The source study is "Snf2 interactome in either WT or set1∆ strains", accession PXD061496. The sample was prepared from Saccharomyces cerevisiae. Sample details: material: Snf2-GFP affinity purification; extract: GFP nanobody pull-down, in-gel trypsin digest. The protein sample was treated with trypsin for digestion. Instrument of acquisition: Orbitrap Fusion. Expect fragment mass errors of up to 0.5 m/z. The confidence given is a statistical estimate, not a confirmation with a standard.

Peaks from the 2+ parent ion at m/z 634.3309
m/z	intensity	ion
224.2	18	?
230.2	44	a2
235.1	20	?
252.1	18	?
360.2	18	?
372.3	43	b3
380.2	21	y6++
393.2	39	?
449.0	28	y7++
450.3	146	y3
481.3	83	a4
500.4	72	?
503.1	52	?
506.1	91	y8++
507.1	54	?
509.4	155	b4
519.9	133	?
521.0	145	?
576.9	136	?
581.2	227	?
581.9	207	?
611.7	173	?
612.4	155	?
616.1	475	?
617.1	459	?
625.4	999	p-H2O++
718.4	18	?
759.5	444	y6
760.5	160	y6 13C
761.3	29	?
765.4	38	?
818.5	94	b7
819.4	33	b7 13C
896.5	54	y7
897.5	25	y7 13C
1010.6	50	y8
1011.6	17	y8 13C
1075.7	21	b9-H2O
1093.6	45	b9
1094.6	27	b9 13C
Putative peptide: [Carbamidomethyl]-SINHPPDFKR (0.70)
Precursor neutral mass: 1266.647 Da